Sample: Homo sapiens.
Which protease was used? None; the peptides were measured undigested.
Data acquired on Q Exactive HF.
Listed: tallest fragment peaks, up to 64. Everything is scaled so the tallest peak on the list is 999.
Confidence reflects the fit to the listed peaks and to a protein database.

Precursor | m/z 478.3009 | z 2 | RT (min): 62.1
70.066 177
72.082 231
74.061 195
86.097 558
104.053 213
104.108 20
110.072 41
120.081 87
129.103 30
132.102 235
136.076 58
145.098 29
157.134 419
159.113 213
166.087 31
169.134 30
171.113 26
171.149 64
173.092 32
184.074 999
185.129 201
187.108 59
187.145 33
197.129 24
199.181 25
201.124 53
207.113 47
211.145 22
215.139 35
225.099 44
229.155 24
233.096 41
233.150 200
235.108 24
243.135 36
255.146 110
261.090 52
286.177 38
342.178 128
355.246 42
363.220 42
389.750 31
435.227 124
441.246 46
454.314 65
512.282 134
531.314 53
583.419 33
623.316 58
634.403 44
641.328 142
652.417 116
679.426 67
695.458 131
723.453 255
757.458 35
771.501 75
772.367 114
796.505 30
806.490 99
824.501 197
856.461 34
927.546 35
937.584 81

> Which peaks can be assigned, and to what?
* 132.102 = y1 +L
* 233.150 = y2 +T
* 757.458 = y7
* 355.246 = b3 +VVR
* 454.314 = b4 +V
* 652.417 = b6 +PT
* 723.453 = b7 +A
* 824.501 = b8 +T
* 215.139 = y2-H2O
* 286.177 = y3-H2O
* 634.403 = b6-H2O
* 806.490 = b8-H2O
* 171.149 = a2
* 695.458 = a7
* 796.505 = a8
* 70.066 = imm(P)
* 72.082 = imm(V)
* 74.061 = imm(T)
* 86.097 = imm(L/I)

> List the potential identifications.
VVRVPTATL
Reliability: 99%
Further peaks fit a co-eluting peptide: ALMEAVSHV/2 at m/z 478.75, with b2 185.129, y2 255.146, y3 342.178, y4 441.246, y5 512.282, y6 641.328, y7 772.367